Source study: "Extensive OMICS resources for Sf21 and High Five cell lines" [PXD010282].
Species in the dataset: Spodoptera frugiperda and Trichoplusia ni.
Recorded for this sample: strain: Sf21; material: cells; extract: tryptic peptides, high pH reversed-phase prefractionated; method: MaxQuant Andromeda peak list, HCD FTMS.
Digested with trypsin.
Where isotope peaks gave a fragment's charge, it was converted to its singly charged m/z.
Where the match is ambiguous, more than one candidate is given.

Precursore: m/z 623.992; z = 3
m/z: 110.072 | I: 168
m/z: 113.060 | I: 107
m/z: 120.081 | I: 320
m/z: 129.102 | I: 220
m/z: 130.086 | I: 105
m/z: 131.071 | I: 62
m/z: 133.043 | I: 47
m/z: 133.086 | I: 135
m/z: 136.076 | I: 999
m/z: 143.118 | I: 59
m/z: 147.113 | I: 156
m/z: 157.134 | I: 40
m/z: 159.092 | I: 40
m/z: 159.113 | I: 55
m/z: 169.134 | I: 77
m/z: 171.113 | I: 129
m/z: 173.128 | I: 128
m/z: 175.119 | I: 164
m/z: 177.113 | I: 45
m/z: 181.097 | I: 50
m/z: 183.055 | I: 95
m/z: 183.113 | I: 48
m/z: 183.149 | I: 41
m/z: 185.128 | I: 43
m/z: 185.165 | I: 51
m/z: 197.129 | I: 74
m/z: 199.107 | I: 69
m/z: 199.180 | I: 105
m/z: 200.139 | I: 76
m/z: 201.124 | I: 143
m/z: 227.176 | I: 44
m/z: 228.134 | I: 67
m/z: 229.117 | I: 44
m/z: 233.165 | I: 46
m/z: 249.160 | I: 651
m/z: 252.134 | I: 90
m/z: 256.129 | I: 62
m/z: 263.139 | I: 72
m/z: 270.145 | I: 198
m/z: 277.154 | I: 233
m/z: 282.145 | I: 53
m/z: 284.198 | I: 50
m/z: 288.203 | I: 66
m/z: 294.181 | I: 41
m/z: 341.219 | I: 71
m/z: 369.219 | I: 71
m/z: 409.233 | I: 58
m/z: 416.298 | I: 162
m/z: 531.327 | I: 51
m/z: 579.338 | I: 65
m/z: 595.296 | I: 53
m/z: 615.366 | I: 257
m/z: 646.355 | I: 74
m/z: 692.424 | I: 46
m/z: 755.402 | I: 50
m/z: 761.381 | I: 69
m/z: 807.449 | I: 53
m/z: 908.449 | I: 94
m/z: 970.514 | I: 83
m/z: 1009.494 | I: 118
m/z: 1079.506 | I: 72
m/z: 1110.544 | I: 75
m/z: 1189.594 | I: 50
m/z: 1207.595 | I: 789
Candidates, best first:
- YLLSSVPTTFDDDLRK (99%)
Formula: C84H132N20O28
Share of listed intensity explained: 66%
Cleavages seen: 10 of 15
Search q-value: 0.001
Neutral mass: 1868.954 Da
Stretches of unproven order: Y1-L2, L3-V6, L14-R15
Identified fragments: immonium F 120.081, y1-H2O 129.102, y1-NH3 130.086, immonium Y 136.076, y1 147.113, int VP-CO 169.134, int PT-CO 171.113, int LS-CO 173.128, int PT-H2O 181.097, int LS-H2O 183.113, int VP 197.129, int PT 199.107, int LL-CO 199.180, y3-NH3^2 200.139, int LS 201.124, int LL 227.176, int DL 229.117, a2 249.160, b2 277.154, y3 416.298, y4 531.327, y10-H2O^2 595.296, y5 646.355, y6 761.381, y7 908.449, y8 1009.494, y9 1110.544, y10-H2O 1189.594, y10 1207.595